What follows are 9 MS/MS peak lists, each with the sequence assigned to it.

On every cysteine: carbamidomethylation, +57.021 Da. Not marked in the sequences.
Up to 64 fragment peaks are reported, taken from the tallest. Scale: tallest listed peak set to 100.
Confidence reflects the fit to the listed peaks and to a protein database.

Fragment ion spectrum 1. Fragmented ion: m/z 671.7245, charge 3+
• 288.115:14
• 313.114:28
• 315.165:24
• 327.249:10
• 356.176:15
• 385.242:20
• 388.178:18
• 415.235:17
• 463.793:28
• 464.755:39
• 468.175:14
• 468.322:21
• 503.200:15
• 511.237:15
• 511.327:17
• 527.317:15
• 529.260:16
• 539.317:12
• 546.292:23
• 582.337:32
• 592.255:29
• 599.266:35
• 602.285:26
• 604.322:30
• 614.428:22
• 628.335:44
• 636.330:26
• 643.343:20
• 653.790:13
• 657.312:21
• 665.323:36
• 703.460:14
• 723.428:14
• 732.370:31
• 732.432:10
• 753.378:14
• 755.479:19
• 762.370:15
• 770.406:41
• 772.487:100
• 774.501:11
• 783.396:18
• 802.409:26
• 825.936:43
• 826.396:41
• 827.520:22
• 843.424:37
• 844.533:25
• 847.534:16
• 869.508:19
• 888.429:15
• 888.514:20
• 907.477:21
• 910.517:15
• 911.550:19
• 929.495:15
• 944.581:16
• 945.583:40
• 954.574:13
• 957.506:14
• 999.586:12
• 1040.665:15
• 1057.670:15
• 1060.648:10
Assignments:
614.428: y5
772.487: y7 +AS
944.581: y9 +TA
1057.670: y10 +L
315.165: b3 +VSQ
602.285: b6 +SEA
843.424: b8 +LQ
755.479: y7-NH3
463.793: y9-H2O++
826.396: b8-NH3
468.322: LQIL internal
Putative peptide: VSQSEALQILTAASILQIK (prob. 90%)
Backbone bonds with an ion: 7 of 18

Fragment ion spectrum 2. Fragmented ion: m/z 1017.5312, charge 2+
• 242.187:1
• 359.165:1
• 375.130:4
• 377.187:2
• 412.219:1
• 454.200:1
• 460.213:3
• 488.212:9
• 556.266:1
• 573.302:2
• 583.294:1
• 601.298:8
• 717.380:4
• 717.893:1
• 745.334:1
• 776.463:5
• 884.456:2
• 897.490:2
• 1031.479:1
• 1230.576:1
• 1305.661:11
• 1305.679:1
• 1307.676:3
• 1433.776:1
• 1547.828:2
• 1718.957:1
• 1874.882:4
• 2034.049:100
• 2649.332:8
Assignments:
1305.661: y12
1433.776: y13 +K
717.380: y13++
375.130: b4
488.212: b5 +L
601.298: b6 +L
897.490: b9 +KPA
583.294: b6-H2O
556.266: b11-NH3++
573.302: a6
2034.049: precursor
Putative peptide: DMAGLLKPAACTMLVSSLR (prob. 90%)
Backbone bonds with an ion: 5 of 18

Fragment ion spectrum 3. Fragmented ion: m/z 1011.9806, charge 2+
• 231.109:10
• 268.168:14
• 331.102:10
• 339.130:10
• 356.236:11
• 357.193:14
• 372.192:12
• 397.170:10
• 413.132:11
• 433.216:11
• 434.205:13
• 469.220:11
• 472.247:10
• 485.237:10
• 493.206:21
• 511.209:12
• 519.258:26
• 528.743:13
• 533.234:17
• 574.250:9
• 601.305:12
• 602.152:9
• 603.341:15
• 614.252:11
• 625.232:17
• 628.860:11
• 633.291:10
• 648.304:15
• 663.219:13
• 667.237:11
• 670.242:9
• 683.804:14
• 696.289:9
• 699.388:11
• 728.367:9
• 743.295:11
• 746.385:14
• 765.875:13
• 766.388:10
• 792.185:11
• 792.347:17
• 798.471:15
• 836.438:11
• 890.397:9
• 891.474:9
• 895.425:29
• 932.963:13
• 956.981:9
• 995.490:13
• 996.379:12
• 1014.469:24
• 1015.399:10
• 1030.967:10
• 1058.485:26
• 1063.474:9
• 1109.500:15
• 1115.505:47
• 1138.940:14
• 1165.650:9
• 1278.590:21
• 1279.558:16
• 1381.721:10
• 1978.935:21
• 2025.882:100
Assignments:
433.216: y4
766.388: y7 +YLG
895.425: y8 +E
1058.485: y9 +Y
1115.505: y10 +G
1278.590: y11 +Y
485.237: b5
728.367: b7-NH3
Putative peptide: AVNAEFIYGYEYLGNSGR (prob. 90%)
Backbone bonds with an ion: 7 of 17

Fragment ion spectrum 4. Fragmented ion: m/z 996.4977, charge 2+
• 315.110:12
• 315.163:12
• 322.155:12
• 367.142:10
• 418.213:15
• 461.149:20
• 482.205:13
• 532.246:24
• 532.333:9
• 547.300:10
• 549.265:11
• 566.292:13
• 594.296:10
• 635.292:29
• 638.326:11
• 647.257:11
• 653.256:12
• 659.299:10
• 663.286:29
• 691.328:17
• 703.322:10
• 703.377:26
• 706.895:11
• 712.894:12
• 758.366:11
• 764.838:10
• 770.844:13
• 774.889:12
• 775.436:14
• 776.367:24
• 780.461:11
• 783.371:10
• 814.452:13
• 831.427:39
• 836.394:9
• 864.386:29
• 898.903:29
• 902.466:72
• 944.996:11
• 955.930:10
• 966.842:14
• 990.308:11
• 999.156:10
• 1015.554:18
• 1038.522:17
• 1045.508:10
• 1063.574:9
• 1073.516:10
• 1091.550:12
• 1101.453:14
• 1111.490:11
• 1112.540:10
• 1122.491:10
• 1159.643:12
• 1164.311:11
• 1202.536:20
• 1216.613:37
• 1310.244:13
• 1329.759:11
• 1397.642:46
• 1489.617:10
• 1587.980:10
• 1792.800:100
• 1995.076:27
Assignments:
703.377: y7
831.427: y8 +Q
902.466: y9 +A
1015.554: y10 +L
1216.613: y12 +SN
663.286: b6
776.367: b7 +L
712.894: y14-H2O++
461.149: b4-H2O
758.366: b7-H2O
1073.516: b10-NH3
635.292: a6
315.163: LSN internal
Putative peptide: EMSMALLSNLAQGDTLAAR (prob. 90%)
Backbone bonds with an ion: 6 of 18

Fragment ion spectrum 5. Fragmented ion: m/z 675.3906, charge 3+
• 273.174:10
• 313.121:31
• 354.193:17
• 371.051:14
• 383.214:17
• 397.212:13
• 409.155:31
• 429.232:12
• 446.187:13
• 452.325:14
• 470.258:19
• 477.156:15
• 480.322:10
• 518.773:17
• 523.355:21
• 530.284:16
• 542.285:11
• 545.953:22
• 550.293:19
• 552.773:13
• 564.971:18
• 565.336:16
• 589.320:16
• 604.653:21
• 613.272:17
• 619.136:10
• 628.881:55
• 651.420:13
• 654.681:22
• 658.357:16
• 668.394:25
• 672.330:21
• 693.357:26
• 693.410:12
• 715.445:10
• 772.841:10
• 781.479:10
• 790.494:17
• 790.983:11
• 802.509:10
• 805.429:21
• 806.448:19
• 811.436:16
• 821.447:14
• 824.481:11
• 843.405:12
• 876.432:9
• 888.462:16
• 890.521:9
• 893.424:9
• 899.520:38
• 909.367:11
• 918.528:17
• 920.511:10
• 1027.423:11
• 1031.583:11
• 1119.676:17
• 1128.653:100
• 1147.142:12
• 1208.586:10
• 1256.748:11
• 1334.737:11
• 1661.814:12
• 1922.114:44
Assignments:
805.429: y6
918.528: y7 +L
1128.653: y9 +PL
1256.748: y10 +K
628.881: y10++
890.521: y15-NH3++
Putative peptide: NIQAEVLKPLLLYWAPR (prob. 90%)
Backbone bonds with an ion: 4 of 16

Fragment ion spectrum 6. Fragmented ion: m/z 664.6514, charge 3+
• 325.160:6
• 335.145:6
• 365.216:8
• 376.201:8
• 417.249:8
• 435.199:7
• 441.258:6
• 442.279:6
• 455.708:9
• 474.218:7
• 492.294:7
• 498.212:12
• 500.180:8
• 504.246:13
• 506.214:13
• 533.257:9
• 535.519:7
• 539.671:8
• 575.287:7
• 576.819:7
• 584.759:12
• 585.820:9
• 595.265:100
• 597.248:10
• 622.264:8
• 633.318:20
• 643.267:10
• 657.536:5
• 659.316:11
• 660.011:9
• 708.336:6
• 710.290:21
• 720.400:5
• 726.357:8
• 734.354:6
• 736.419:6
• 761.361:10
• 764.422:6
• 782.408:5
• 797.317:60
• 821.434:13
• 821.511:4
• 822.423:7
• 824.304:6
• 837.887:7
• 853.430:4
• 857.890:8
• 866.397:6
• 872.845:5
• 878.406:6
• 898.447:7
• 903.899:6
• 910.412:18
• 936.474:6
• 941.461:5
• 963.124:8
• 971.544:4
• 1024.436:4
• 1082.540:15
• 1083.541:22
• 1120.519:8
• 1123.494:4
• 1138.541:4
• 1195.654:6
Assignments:
335.145: y2 +CR
498.212: y3 +Y
595.265: y4 +P
710.290: y5 +D
797.317: y6 +S
910.412: y7 +L
455.708: y7++
1024.436: y8 +N
866.397: y14++
764.422: b6
821.434: b7 +G
1082.540: b9 +FN
857.890: y14-NH3++
533.257: b9-NH3++
633.318: b11-NH3++
Putative peptide: LFRPSYGFNLSDPYCR (prob. 99%)
Backbone bonds with an ion: 10 of 15

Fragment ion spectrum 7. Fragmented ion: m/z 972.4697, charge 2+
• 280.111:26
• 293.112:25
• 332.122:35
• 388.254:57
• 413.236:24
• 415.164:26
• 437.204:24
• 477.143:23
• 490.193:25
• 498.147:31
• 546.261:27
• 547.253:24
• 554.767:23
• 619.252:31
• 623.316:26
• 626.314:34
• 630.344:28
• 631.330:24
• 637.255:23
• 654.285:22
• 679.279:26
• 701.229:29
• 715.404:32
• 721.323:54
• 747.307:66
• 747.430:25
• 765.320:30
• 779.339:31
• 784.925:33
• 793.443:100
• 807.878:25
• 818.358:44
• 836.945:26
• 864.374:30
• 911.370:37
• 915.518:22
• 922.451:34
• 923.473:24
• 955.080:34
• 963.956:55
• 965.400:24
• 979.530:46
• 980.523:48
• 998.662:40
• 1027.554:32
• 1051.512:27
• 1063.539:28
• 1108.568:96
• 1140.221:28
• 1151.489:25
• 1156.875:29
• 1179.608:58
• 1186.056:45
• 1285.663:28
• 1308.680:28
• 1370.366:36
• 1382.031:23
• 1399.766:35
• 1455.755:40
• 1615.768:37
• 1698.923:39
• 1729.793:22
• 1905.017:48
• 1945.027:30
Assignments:
388.254: y3 +IQK
793.443: y6 +YEL
979.530: y7 +W
1108.568: y8 +E
1179.608: y9 +A
807.878: y12++ +CFQ
1729.793: y13 +D
490.193: b4
637.255: b5 +F
765.320: b6 +Q
965.400: b8 +AE
1151.489: b9 +W
619.252: b5-H2O
747.307: b6-H2O
818.358: b7-H2O
963.956: precursor-NH3++
Putative peptide: TLDCFQAEWYELIQK (prob. 99%)
Backbone bonds with an ion: 9 of 14

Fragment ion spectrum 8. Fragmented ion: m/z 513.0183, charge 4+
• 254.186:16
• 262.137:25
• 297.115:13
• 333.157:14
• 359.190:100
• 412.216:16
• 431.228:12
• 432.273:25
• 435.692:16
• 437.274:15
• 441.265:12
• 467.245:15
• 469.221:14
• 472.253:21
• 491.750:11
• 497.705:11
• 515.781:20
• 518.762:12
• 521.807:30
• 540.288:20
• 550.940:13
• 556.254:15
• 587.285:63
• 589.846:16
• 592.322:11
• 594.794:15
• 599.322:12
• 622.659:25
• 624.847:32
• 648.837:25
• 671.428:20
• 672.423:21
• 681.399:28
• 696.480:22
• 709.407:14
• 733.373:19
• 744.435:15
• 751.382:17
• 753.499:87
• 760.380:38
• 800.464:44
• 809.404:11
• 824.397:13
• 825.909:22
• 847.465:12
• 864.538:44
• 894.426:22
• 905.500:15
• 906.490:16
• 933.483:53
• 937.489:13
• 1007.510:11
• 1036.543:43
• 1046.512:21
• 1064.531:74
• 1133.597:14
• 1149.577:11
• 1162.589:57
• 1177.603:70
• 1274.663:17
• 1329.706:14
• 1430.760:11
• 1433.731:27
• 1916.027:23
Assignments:
262.137: y2 +DK
359.190: y3 +P
587.285: y5 +PM
760.380: y14++
825.909: y15++ +M
550.940: y15+++
751.382: y14-H2O++
599.322: b6-H2O
906.490: b9-H2O
1274.663: b12-H2O
431.228: VLMS internal
469.221: LMSH internal
Putative peptide: SVVLMSHLGRPDGIPMPDK (prob. 90%)
Backbone bonds with an ion: 5 of 18

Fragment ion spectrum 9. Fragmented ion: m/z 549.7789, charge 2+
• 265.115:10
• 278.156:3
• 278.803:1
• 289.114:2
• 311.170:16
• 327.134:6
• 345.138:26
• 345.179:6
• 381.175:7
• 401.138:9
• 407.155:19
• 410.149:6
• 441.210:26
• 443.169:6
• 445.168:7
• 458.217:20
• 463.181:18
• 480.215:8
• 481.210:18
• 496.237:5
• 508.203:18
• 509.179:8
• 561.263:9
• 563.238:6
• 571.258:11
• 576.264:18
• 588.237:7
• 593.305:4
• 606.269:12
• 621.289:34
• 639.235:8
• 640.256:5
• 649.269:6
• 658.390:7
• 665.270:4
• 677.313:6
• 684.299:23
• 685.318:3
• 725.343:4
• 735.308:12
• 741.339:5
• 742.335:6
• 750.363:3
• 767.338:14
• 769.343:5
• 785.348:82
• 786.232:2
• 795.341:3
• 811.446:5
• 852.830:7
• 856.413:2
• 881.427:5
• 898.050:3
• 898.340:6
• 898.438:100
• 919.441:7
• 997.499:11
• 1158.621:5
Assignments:
278.156: y2 +MK
441.210: y3 +Y
684.299: y5 +NE
785.348: y6 +T
898.438: y7 +I
997.499: y8 +V
767.338: y6-H2O
345.138: TNE internal
407.155: NEY internal
508.203: TNEY internal
Putative peptide: TVITNEYMK (prob. 90%)
Backbone bonds with an ion: 6 of 8

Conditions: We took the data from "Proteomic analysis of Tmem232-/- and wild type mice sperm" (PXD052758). This sample is of Mus musculus origin. The digestion used trypsin. Measured on timsTOF Pro. The software merged each recognised isotope cluster into one peak at charge 1.